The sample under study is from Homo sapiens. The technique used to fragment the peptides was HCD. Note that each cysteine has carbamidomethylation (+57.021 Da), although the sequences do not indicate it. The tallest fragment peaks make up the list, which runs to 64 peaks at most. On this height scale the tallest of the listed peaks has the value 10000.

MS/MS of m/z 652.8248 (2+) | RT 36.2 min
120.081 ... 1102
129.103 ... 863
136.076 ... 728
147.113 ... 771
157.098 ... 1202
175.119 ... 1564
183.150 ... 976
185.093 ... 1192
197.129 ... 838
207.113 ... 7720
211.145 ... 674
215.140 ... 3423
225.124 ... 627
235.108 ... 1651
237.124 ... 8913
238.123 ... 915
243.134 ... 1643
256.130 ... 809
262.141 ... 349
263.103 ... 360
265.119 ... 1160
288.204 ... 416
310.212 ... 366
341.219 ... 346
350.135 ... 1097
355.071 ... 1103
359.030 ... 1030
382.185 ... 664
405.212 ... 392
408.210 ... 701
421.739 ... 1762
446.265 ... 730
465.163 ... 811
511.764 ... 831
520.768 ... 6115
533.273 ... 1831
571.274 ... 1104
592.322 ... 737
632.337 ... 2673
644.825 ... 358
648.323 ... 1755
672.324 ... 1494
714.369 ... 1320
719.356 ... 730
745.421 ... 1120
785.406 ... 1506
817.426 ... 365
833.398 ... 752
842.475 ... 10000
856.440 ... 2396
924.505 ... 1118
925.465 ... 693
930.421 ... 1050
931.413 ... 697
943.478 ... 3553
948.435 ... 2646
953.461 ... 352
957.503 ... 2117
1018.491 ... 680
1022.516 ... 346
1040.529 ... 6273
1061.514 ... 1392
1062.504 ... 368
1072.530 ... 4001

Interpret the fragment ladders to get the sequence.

Converting the precursor at m/z 652.8248 (2+) to neutral mass gives 1303.635 Da.

From the C-terminus, the y series, with water plus one proton (19.018) as its origin:
y1 147.113: +128.095 = K
y 408.210: +261.097 = a gap (could be C(+57.02) + T, or F + N, or M(+15.99) + N, in either order)
y 571.274: +163.064 = Y
y 672.324: +101.050 = T
y 785.406: +113.082 = L/I
y 856.440: +71.034 = A
y 943.478: +87.038 = S
y 1040.529: +97.051 = P
Intact peptide (MH+) less the final y ion: 264.11 = a gap (could be T + Y, in either order)

These steps get as far as [gap 264.11]PSALTY[gap 261.097]K, leaving the gaps open. L stands for leucine or isoleucine, which have the same mass.

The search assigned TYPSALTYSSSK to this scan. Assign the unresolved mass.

264.11: TY, 264.111 by calculation
261.097: SSS, 261.096 by calculation
Whole peptide: calculated 1303.630 Da, measured 1303.635.

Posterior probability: 0.99
Peak assignments:
237.124,a_2
1040.529,y_10
520.768,y_10++
943.478,y_9
856.440,y_8
785.406,y_7
672.324,y_6
265.119,b_2
571.274,y_5
129.103,y_1-H2O
511.764,y_10-H2O++
256.130,internal PSA
147.113,y_1
136.076,imm Y
408.210,y_4
925.465,y_9-H2O
1022.516,y_10-H2O